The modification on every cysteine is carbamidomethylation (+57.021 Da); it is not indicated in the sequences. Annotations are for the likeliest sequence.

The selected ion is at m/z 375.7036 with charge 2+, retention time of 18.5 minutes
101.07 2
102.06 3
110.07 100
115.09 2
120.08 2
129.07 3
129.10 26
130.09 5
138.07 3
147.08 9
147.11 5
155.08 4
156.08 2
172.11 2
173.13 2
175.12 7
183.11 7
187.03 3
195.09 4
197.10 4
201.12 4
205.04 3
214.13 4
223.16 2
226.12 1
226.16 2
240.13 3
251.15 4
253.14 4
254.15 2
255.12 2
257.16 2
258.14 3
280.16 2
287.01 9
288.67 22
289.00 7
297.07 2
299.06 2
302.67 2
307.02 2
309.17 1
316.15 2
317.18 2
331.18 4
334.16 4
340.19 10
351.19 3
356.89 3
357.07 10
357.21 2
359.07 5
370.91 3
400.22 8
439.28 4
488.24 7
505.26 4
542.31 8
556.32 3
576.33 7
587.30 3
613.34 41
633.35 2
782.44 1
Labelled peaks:
* 147.08 = y2 +GA
* 400.22 = y5 +PGV
* 556.32 = y6 +R
* 613.34 = y7 +G
* 195.09 = b2 +HG
* 351.19 = b3 +R
* 505.26 = b5 +PG
* 253.14 = b5 2+
* 302.67 = b6 2+ +V
* 331.18 = b7 2+ +G
* 129.07 = y2-H2O
* 334.16 = b3-NH3
* 488.24 = b5-NH3
* 587.30 = b6-NH3
* 155.08 = internal PG
* 214.13 = internal GR
* 254.15 = internal PGV
* 110.07 = H immonium
Peptide matches:
- HGRPGVGA [secure]
Calculated monoisotopic mass: 749.3933 Da | Error: -0.8 ppm | Share of listed intensity explained: 50% | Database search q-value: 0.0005 | Measured neutral mass: 749.393 Da

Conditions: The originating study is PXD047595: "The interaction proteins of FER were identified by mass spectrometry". This one is from Arabidopsis thaliana. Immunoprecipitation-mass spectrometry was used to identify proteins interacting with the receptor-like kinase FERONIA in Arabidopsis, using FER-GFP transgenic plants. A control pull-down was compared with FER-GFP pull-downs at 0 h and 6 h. Proteins were digested with trypsin. Recorded with HCD fragmentation (instrument: Q Exactive Plus).